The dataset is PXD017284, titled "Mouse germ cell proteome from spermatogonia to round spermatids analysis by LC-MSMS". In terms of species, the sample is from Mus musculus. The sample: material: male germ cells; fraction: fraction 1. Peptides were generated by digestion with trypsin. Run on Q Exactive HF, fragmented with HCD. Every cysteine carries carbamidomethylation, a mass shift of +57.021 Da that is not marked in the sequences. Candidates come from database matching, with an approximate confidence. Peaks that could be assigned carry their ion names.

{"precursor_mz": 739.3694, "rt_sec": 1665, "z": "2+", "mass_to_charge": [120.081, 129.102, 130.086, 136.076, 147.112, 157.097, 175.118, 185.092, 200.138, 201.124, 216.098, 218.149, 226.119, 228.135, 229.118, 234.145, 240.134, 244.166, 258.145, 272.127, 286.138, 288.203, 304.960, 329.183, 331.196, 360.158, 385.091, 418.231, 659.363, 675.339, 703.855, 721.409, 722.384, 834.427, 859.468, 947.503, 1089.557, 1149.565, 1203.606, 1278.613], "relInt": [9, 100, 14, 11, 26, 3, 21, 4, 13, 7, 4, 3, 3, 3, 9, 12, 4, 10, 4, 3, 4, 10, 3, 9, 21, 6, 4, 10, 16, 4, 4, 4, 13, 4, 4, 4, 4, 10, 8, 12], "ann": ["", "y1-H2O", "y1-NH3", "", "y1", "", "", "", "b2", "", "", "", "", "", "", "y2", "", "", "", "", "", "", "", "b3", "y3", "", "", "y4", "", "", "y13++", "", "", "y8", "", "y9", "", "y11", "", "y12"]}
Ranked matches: {"AKESDLSDTLSPSK": 0.99}
Mods: none; Formula: C61H104N16O26; Theoretical neutral mass: 1476.7308 Da; Explained intensity: 57%; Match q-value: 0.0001; Residues whose order the peaks leave open: S4-D5, S7-L10
Probable co-eluting peptide: FKNTEAIGNEVTR, charge 2, m/z 739.88; its peaks: 175.118 -> y1, 675.339 -> y6, 859.468 -> y8, 1089.557 -> y10, 1203.606 -> b11